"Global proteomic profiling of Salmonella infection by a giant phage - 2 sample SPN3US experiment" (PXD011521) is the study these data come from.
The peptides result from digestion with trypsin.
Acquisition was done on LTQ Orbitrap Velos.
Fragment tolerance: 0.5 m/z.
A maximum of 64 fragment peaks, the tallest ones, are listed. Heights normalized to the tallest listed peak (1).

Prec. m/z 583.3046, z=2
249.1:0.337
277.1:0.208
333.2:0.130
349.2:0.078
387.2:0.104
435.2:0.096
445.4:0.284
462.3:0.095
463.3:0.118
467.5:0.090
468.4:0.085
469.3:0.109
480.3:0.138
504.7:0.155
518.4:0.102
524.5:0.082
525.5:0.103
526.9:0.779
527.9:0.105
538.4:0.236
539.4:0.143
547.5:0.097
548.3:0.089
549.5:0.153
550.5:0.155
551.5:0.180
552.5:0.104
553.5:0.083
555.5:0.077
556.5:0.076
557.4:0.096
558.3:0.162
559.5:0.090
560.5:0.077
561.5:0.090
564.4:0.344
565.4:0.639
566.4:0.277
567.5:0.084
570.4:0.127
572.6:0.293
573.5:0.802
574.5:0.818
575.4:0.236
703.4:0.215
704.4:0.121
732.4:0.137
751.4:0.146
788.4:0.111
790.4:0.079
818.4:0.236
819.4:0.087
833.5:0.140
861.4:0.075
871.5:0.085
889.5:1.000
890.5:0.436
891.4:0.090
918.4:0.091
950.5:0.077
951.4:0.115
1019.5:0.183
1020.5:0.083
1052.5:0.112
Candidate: IYADKLEADK [high, 99%]
Mods: none | Formula: C52H84N12O18 | Calculated mass: 1164.6027 Da | Matched intensity: 45% | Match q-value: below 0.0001 | Measured neutral mass: 1164.595 Da
Peak labels: 333.2 is y3; 462.3 is y4; 575.4 is y5; 703.4 is y6; 818.4 is y7; 889.5 is y8; 1052.5 is y9; 526.9 is y9^2; 277.1 is b2; 463.3 is b4; 833.5 is b7; 1019.5 is b9; 558.3 is y5-NH3; 871.5 is y8-H2O; 249.1 is a2; 435.2 is a4; 574.5 is p-H2O^2; 819.4 is y7 isotope; 890.5 is y8 isotope; 1020.5 is b9 isotope